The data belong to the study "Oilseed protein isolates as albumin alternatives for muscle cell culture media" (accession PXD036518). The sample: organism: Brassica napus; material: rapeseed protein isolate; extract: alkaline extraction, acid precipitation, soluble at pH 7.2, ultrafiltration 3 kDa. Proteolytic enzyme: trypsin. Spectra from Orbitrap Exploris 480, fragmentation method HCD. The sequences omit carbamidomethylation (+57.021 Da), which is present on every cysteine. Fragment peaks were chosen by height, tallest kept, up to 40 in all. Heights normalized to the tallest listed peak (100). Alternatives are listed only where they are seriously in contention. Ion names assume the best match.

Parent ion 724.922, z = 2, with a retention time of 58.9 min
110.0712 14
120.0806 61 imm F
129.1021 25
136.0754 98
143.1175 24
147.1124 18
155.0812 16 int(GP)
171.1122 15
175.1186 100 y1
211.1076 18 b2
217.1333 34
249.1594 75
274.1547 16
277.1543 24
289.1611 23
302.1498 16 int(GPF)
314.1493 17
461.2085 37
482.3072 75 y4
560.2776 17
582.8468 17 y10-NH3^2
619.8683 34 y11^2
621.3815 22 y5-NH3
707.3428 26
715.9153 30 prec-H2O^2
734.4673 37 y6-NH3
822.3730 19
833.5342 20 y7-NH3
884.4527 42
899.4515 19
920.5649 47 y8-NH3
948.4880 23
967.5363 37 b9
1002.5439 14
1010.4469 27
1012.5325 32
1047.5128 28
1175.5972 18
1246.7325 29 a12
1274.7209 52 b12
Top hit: VQ[-17.0265]GPFSVIRPPLR
Estimated confidence: low, 40%
Precursor neutral mass: 1447.829 Da